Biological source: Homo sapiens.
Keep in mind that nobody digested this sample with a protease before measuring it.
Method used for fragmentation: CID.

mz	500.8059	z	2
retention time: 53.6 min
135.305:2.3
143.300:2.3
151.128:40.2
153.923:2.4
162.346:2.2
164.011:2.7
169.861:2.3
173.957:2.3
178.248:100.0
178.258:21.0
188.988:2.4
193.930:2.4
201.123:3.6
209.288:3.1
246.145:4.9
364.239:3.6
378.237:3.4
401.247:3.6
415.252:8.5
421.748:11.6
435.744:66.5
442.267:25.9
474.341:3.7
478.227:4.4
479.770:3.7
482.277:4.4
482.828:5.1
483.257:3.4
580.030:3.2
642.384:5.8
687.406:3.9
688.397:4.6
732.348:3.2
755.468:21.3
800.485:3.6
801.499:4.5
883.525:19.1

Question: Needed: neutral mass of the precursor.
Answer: From (m/z − 1.00728) × 2 we get 999.597 Da.

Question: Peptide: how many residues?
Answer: The peptide is 10 residues long.

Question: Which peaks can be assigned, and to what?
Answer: 246.15 y2 +QV; 687.41 y7; 800.49 y8 +L; 201.12 b2 +SL; 415.25 b4 +LT; 642.38 b7 +GGL; 755.47 b8 +L; 883.53 b9 +Q

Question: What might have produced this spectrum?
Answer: SLLTGGLLQV
ID confidence: 90%
Other contenders: SLVKDVIGAV, probability 5%
The fragments do not clearly separate these candidates.

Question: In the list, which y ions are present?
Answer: y2, y7 and y8.

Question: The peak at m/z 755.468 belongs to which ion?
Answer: At m/z 755.468 the ion is b8, which denotes the first 8 residues (SLLTGGLL), charge 1+.

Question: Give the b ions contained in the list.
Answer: b2, b4, b7, b8 and b9.